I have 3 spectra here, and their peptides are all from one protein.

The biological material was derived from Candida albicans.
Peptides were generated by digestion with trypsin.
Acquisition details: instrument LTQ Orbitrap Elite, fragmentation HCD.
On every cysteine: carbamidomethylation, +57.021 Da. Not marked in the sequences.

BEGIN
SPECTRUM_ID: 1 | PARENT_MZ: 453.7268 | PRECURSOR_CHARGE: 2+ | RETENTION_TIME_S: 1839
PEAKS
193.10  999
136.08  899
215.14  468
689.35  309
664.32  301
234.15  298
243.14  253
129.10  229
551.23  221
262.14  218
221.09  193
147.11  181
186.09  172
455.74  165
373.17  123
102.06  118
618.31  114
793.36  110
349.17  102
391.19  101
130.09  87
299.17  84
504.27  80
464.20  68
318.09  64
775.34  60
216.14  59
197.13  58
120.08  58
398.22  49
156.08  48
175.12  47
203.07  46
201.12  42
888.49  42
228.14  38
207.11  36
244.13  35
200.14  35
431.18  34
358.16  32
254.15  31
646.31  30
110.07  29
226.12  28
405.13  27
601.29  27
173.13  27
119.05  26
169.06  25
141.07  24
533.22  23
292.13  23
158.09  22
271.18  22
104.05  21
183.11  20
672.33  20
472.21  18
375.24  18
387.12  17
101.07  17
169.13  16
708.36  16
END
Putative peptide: LELSDDSK
Assignment confidence: very strong
Ions assigned:
  215.14 a2
  664.32 y6
  234.15 y2
  243.14 b2
  129.10 y1-H2O
  551.23 y5
  147.11 y1
  102.06 imm. E
  793.36 y7
  349.17 y3
  130.09 y1-NH3
  464.20 y4
  318.09 internal-SDD
  216.14 y2-H2O
  431.18 internal-LSDD
  646.31 y6-H2O
  405.13 internal-SDDS
  533.22 y5-H2O

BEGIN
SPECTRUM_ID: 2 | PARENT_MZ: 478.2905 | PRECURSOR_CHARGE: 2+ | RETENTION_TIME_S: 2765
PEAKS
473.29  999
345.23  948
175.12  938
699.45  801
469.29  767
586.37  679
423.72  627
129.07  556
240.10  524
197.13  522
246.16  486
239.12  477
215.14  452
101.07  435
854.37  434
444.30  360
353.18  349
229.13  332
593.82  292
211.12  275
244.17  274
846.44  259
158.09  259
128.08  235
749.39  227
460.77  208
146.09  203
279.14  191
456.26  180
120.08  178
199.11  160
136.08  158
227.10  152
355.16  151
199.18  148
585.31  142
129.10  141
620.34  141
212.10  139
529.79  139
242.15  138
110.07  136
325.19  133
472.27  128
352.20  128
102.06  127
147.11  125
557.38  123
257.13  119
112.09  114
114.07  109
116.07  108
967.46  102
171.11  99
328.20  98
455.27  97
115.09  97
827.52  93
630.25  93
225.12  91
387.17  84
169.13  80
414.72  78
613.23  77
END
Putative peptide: QQLIQVAR
Assignment confidence: very strong
Ions assigned:
  473.29 y4
  345.23 y3
  175.12 y1
  699.45 y6
  469.29 p-H2O++
  586.37 y5
  240.10 b2-NH3
  246.16 y2
  239.12 b2-H2O
  101.07 a1
  353.18 b3-NH3
  229.13 a2
  158.09 y1-NH3
  456.26 y4-NH3
  242.15 internal-QL
  352.20 b3-H2O
  257.13 b2
  112.09 imm. R-NH3
  171.11 internal-VA
  328.20 y3-NH3
  455.27 y4-H2O
  827.52 y7

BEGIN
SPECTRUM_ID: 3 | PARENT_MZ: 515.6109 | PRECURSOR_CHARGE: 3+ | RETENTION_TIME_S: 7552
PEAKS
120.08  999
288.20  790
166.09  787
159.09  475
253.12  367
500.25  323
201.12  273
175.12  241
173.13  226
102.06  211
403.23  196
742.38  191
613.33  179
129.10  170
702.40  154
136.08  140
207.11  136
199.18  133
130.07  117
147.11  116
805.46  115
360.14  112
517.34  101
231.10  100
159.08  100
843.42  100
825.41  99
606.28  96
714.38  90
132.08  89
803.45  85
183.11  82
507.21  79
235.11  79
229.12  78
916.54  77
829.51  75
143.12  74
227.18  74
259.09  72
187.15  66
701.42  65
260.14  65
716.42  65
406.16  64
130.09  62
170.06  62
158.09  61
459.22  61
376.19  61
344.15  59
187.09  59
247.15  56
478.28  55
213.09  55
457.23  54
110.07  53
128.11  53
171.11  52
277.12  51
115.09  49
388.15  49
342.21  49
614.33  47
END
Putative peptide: LRDDLETWLDLR
Assignment confidence: very strong
Ions assigned:
  288.20 y2
  159.09 imm. W
  500.25 b4
  175.12 y1
  102.06 imm. E
  403.23 y3
  742.38 b6
  613.33 b5
  702.40 y5
  843.42 b7
  825.41 b7-H2O
  714.38 a6
  803.45 y6
  158.09 y1-NH3
  344.15 internal-DDL
  342.21 internal-LDL

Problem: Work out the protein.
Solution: Mrs7p (MRS7, A0A1D8PCG9).

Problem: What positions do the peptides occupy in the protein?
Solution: QQLIQVAR (259-266), LRDDLETWLDLR (350-361), LELSDDSK (410-417).

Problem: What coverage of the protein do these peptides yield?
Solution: 28 of 508 residues covered (6%).